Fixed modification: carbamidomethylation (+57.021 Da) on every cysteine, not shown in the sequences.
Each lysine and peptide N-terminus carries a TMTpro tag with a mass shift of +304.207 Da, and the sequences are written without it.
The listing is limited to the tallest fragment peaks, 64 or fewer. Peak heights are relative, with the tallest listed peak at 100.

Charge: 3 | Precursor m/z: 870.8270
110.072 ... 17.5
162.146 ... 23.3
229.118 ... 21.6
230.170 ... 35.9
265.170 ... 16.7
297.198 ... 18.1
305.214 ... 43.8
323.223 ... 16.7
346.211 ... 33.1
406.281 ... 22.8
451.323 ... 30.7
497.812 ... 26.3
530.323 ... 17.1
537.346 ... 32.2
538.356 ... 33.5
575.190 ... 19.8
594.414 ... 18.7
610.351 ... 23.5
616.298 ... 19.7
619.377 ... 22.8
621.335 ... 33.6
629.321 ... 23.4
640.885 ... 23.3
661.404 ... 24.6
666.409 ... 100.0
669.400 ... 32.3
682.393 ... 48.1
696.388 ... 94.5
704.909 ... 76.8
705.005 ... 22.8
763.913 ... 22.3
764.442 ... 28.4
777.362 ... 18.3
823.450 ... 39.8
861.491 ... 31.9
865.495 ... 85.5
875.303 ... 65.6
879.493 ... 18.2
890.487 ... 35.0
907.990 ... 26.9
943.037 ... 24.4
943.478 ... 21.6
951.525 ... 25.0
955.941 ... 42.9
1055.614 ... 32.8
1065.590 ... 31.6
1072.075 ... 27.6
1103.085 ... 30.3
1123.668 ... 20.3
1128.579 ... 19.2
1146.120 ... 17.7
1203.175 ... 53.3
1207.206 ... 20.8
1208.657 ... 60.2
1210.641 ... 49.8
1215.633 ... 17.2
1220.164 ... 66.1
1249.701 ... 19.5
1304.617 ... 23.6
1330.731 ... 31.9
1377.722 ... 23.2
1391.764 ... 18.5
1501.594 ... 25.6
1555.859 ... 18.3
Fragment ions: 305.214 intact tag; 451.323 y1; 497.812 b3++; 538.356 y2; 640.885 b5++; 666.409 y3; 696.388 b6-NH3++; 704.909 b6++; 907.990 b9-NH3++; 1055.614 y6; 1072.075 b12-NH3++; 1123.668 b4; 1330.731 y8; 1391.764 b6-NH3; 1555.859 b7
ID: QKEER[+0.9840]QFFEIQSK (confidence 75%) / QKEERQ[+0.9840]FFEIQSK (confidence 10%) / none of these (confidence 15%)
Protein match: Optineurin (OPTN, Q96CV9)
Position in protein: 79-91
Taxon: Homo sapiens
Neutral mass: 2609.459 Da

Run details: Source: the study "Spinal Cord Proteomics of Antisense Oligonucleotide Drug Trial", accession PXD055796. Derived from Homo sapiens. Sample details: run type: fraction series; material: spinal cord tissue; extract: high-pH reversed-phase peptide fraction; fraction: 87. The proteins underwent trypsin digestion. Tandem mass spectra were obtained on Orbitrap Astral by means of HCD fragmentation.